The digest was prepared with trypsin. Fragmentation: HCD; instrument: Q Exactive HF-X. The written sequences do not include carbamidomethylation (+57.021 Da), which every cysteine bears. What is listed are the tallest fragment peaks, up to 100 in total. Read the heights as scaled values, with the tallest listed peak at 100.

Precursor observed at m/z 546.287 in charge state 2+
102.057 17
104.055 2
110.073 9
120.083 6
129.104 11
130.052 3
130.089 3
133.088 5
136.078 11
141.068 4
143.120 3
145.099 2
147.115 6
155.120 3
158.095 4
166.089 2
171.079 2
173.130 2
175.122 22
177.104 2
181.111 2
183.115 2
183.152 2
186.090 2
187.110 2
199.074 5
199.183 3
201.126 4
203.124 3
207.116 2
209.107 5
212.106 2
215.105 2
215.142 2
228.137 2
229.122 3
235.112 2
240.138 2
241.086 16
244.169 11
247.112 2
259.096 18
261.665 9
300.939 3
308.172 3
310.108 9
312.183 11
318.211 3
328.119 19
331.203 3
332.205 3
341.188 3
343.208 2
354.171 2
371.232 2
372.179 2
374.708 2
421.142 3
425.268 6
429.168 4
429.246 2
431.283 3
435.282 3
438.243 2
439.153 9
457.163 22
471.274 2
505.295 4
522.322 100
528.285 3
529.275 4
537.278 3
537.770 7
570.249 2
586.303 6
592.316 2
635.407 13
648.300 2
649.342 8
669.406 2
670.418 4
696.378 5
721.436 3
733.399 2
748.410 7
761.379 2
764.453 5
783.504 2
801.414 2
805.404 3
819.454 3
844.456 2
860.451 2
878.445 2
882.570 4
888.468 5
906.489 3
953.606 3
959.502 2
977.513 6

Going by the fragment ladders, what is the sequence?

The precursor ion at m/z 546.287 carries charge 2+, so its neutral mass is 1090.559 Da.

y series, C-terminal residue first, counted from water plus a proton (19.018):
y1 175.122: +156.104 = R
y2 312.183: +137.061 = H
y3 425.268: +113.085 = L/I
y4 522.322: +97.054 = P
y5 635.407: +113.085 = L/I
y6 764.453: +129.046 = E
Whole peptide (MH+) minus the last y ion: 327.11 = an open gap

Stepping through the b ions from the N-terminus, beginning from a proton (1.007):
b ion 199.074: +198.067 = an open gap
b ion 328.119: +129.045 = E
b ion 457.163: +129.044 = E
b ion 570.249: +113.086 = L/I

Sequence with mass gaps: [198.067]EELPLHR. Any L could be I.

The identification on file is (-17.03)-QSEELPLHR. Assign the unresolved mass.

(-17.03)-QS accounts for the 198.067 gap (calc. 198.064).
Total: 1090.541 Da calculated, 1090.559 Da from the precursor.

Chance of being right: 99%
Peak identities: [(175.122, "y1"), (312.183, "y2"), (425.268, "y3"), (522.322, "y4"), (261.665, "y4 2+"), (635.407, "y5"), (318.211, "y5 2+"), (764.453, "y6"), (199.074, "b2"), (328.119, "b3"), (457.163, "b4"), (570.249, "b5"), (158.095, "y1-NH3"), (505.295, "y4-NH3"), (438.243, "y7-H2O 2+"), (310.108, "b3-H2O"), (439.153, "b4-H2O"), (171.079, "a2"), (429.168, "a4"), (537.278, "precursor-H2O 2+"), (537.770, "precursor-NH3 2+"), (241.086, "internal-EE-H2O"), (259.096, "internal-EE"), (354.171, "internal-EEL-H2O"), (372.179, "internal-EEL"), (102.057, "immonium E"), (110.073, "immonium H")]